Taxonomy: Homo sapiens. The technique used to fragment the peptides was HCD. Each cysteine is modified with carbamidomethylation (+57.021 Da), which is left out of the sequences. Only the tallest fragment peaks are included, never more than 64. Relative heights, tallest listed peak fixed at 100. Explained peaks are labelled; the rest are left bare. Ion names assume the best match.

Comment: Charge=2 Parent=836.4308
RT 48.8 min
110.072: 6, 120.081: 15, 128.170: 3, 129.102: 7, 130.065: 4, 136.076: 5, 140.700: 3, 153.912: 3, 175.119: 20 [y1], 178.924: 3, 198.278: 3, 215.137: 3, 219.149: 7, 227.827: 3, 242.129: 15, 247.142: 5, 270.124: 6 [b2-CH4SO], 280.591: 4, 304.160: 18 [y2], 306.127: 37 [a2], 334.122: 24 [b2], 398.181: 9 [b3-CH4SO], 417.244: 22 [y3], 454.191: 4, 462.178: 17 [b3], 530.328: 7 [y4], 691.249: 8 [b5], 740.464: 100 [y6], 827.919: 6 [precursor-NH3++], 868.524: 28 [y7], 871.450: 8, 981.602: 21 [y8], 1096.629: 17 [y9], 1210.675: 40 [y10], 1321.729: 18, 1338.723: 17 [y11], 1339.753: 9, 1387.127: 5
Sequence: M[+15.9949]WQNDLQPLLIER
Probability correct: 99%
Alternatives: n/a
Mods: oxidation on M1
Precursor mass error: +1.2 ppm
Intensity explained: 75%
Backbone bonds with an ion: 10 of 12
Measured neutral mass: 1670.847 Da